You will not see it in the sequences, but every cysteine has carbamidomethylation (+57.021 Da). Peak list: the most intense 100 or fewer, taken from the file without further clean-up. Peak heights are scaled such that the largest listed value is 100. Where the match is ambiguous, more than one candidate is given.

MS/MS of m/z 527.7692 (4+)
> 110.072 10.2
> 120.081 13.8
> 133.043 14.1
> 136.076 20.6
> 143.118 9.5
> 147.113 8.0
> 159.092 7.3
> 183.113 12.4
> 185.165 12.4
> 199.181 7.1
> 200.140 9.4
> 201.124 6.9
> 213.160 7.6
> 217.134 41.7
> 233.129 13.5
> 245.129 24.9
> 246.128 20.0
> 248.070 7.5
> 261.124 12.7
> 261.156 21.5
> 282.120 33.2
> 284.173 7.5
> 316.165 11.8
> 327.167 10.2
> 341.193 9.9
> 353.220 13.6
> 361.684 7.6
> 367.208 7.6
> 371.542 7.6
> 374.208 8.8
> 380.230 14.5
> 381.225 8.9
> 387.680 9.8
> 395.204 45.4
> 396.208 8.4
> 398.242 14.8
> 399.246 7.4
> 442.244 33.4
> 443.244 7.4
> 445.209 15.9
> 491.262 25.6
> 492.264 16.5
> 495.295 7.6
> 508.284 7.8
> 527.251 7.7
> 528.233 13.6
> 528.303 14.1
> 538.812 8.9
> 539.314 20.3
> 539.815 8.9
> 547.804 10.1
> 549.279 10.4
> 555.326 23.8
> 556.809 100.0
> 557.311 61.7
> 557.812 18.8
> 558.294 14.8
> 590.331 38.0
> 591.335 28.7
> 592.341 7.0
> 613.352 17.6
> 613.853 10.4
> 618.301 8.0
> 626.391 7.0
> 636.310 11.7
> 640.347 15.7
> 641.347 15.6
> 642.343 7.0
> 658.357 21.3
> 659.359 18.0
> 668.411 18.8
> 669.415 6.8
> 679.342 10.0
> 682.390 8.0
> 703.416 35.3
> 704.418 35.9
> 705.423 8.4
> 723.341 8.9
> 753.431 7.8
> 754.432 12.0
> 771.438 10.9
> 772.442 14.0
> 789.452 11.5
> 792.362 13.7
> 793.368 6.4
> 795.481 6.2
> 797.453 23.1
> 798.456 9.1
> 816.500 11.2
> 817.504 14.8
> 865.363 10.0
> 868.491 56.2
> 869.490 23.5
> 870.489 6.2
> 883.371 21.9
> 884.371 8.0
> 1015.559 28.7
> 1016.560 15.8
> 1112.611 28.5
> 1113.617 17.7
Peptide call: SGHIPGSSCLPFAELITGHK
How sure: 99%
Elemental formula: C93H146N26O28S; Calculated monoisotopic mass: 2107.0521 Da; Mass error: -2.1 ppm; Explained intensity: 54%; Bond coverage: 16 of 19; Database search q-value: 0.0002
Assigned peaks: 147.113 y1 +K, 284.173 y2 +H, 341.193 y3 +G, 442.244 y4 +T, 555.326 y5 +I, 668.411 y6 +L, 797.453 y7 +E, 868.491 y8 +A, 1015.559 y9 +F, 508.284 y9 2+, 1112.611 y10 +P, 556.809 y10 2+, 371.542 y10 3+, 613.352 y11 2+ +L, 282.120 b3 +SGH, 395.204 b4 +I, 549.279 b6 +PG, 636.310 b7 +S, 723.341 b8 +S, 883.371 b9 +C, 547.804 y10-H2O 2+, 618.301 b7-H2O, 865.363 b9-H2O, 367.208 a4, 217.134 internal-PF-CO, 245.129 internal-PF, 248.070 internal-SC, 316.165 internal-PFA, 445.209 internal-PFAE, 558.294 internal-PFAEL, 110.072 imm. H, 120.081 imm. F, 133.043 imm. C(cam), 396.208 b4 M+1, 443.244 y4 M+1, 557.311 y10 2+ M+1, 557.812 y10 2+ M+2, 613.853 y11 2+ M+1, 669.415 y6 M+1, 798.456 y7 M+1, 869.490 y8 M+1, 870.489 y8 M+2, 884.371 b9 M+1, 1016.560 y9 M+1, 1113.617 y10 M+1

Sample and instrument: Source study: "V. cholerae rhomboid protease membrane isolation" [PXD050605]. The sample derives from Vibrio cholerae O1 biovar El Tor str. N16961. Recorded for this sample: strain: N16961; material: membrane fraction; fraction: gel band 10. The digesting enzyme was trypsin. Spectra were acquired on Orbitrap Fusion Lumos.